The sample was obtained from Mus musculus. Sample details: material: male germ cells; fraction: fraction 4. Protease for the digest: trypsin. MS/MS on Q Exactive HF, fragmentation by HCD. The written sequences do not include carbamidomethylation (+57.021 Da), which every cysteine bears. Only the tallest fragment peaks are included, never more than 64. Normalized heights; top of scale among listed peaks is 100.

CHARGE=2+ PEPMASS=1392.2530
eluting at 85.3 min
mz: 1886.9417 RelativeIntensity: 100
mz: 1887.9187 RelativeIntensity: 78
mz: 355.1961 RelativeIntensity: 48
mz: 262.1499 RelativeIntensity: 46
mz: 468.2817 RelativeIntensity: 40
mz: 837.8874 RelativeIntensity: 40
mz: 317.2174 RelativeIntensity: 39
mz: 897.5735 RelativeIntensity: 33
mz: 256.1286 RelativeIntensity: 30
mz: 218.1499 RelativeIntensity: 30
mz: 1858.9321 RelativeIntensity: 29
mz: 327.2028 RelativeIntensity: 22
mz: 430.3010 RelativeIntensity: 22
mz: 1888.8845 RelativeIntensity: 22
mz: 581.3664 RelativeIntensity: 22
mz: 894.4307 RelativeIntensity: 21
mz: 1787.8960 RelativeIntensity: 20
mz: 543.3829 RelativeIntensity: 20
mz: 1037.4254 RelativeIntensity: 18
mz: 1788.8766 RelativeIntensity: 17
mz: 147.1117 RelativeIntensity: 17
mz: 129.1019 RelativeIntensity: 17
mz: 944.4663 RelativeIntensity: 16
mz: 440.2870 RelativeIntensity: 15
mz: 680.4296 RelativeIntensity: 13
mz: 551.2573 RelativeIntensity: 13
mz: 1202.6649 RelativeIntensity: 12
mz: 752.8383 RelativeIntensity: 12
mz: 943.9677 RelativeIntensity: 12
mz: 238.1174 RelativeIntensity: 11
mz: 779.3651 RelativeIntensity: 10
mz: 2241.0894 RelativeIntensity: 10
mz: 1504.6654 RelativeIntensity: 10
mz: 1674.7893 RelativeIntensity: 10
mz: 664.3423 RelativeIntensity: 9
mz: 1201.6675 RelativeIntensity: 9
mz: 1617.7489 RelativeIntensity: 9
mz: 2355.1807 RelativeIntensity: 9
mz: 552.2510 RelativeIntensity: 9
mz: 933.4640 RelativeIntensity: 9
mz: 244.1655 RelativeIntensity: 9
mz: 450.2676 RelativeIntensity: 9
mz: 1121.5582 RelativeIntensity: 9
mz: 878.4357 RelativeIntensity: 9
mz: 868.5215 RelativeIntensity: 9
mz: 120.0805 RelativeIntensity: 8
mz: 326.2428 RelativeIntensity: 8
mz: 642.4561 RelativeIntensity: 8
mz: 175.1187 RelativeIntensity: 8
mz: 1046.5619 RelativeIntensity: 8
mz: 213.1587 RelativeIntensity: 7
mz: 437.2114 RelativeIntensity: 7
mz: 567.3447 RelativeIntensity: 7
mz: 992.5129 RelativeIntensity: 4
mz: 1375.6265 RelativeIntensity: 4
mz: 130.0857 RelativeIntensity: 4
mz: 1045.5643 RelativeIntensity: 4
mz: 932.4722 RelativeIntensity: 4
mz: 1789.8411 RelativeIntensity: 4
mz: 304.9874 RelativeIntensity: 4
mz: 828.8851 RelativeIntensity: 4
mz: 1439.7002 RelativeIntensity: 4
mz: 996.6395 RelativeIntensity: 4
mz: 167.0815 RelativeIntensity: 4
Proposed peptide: AFSEADMERPLQELGLVPSAVLIVAK
How sure: very high, 99%
Other possibilities: none
Mods: none
Mass error: -0.9 ppm
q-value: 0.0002
Protein match: UBX domain-containing protein 1 (Ubxn1, Q922Y1)
Position in protein: 268-293
Measured neutral mass: 2782.491 Da
Order not shown by the fragments: A1-R9, P10-Q12, P18-A20
Annotated peaks:
y1+	147.1117
y2+	218.1499
y3+	317.2174
y4+	430.3010
y5+	543.3829
y6+	642.4561
y9+	897.5735
y10+	996.6395
b9+	1037.4254
b12+	1375.6265
b13+	1504.6654
b13++	752.8383
b14+	1617.7489
b15+	1674.7893
b15++	837.8874
b16++	894.4307
b17+	1886.9417
b17++	943.9677
b21+	2241.0894
y1-H2O+	129.1019
y1-NH3+	130.0857
b15-H2O++	828.8851
a17+	1858.9321
internal LV	213.1587
internal PSA-H2O	238.1174
internal PSA	256.1286
internal VLI	326.2428
internal VPSA	355.1961
internal PSAVL	468.2817
internal PSAVLI	581.3664
imm(F)	120.0805
b17++ M+1	944.4663